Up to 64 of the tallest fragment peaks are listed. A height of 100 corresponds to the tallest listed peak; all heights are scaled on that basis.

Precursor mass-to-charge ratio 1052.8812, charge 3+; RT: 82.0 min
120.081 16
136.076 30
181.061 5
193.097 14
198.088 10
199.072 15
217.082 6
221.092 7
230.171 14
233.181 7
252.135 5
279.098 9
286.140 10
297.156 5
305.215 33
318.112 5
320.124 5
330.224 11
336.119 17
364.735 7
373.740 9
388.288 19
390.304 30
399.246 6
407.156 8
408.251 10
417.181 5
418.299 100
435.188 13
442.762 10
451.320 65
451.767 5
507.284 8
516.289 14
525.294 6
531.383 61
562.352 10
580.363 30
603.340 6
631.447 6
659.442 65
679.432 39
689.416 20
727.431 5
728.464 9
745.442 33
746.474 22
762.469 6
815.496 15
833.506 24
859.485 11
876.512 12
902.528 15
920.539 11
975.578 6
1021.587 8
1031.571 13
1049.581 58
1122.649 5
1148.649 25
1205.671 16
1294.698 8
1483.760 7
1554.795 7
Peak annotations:
y1 451.32
y2 580.36
y3 679.43
b1 418.30
b2 531.38
b3 659.44
b4 746.47
b5 833.51
b6 920.54
b7 1049.58
b8 1148.65
b9 1205.67
b11 1483.76
b12 1554.80
y2-18 562.35
y4-64 762.47
y5-64 876.51
y6-64 975.58
y7-64 1122.65
y9-64 1294.70
b4-18 728.46
b5-18 815.50
b6-18 902.53
b7-18 1031.57
a1 390.30
a3 631.45
a7 1021.59
internal GY-28 193.10
internal SE-18 199.07
internal SE 217.08
internal GY 221.09
internal YD 279.10
internal EVG 286.14
internal DAM 318.11
internal GDF 320.12
internal GYD 336.12
internal GYDA 407.16
internal MLGD 417.18
internal VGYD 435.19
imm. F 120.08
imm. Y 136.08
whole tag 305.22
Assignment: [TMTpro]-ILQSSSEVGYDAMLGDFVNM[Oxidation]VEK[TMTpro]
Probability correct: 0.45
Runners-up: [TMTpro]-ILQSSSEVGYDAM[Oxidation]LGDFVNMVEK[TMTpro], 0.45
Too few site-determining ions to place the modification firmly.
Precursor neutral mass: 3155.622 Da

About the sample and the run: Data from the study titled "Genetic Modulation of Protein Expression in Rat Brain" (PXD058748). Sample from Rattus norvegicus. Sample conditions: material: whole brain. Enzyme used for proteolysis: trypsin. The spectra come from Orbitrap Fusion, and fragmentation was by HCD.